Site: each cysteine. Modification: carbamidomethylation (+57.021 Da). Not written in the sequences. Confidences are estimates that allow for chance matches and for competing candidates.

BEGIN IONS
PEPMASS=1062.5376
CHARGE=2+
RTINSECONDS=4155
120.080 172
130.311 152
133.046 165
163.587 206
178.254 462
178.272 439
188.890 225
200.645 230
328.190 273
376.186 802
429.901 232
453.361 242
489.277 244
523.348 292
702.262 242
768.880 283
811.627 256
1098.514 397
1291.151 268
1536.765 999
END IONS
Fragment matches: 1098.514 [y(9)+] | 1536.765 [y(13)+] | 768.880 [y(13)++] | 376.186 [b(3)+] | 489.277 [b(4)+] | 328.190 [internal DLV] | 120.080 [immonium F]
Best candidate: FIDLVPNNLPHEVTCDIK
Reliability: tentative
Neutral mass: 2123.061 Da

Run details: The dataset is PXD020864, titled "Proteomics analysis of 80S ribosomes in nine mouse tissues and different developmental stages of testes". Organism(s): Mus musculus. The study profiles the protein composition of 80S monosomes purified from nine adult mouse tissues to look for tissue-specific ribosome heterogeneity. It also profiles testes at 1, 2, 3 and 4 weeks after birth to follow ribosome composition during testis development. Cleaved with trypsin. Acquisition details: instrument Orbitrap Fusion Lumos, fragmentation HCD.